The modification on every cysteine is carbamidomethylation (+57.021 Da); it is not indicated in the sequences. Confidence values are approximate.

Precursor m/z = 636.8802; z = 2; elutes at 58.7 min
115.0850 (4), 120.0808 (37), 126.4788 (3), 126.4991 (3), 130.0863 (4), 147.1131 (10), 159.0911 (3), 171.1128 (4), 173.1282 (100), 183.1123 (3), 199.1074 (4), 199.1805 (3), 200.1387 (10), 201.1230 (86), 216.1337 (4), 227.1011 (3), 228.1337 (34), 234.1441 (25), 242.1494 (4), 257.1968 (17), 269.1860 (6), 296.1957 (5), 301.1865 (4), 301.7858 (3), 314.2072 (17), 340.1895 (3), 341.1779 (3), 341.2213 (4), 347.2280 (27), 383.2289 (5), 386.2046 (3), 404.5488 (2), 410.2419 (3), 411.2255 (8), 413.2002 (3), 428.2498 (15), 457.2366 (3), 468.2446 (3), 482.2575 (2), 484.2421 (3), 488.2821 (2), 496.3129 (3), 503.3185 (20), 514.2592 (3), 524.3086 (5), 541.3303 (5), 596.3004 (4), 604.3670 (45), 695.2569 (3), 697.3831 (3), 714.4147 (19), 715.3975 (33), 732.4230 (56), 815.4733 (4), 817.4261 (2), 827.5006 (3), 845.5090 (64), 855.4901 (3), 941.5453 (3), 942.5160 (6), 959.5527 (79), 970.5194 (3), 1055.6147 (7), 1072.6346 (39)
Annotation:
  147.1131 y1+
  234.1441 y2+
  347.2280 y3+
  503.3185 y5+
  604.3670 y6+
  732.4230 y7+
  845.5090 y8+
  959.5527 y9+
  1072.6346 y10+
  201.1230 b2+
  314.2072 b3+
  428.2498 b4+
  541.3303 b5+
  130.0863 y1-NH3+
  216.1337 y2-H2O+
  714.4147 y7-H2O+
  715.3975 y7-NH3+
  827.5006 y8-H2O+
  941.5453 y9-H2O+
  942.5160 y9-NH3+
  1055.6147 y10-NH3+
  183.1123 b2-H2O+
  296.1957 b3-H2O+
  410.2419 b4-H2O+
  411.2255 b4-NH3+
  524.3086 b5-NH3+
  173.1282 a2+
  200.1387 int(LN-CO)
  228.1337 int(LN)
  242.1494 int(IQ)
  386.2046 int(QTGV)
  457.2366 int(NIQT)
Top hit: SLLNIQTGVLSK (confident)
Mods: none; Formula: C56H101N15O18; Explained intensity: 83%; Backbone bonds with an ion: 9 of 11; Protein match: Uncharacterized protein (SMACR_00644, A0A8S9A0J7); Location: 30-41; Organism: Sordaria macrospora; Stretches of unproven order: S1-L2, G8-V9

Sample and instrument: Species sampled: Sordaria macrospora. Experimental condition: strain: R19027 (wild type); genotype: wild type; genome: PRJNA391581; material: mycelium; time: 7 days; medium: BMM liquid medium; method: trypsin digestion, pH 8. The digestion used trypsin.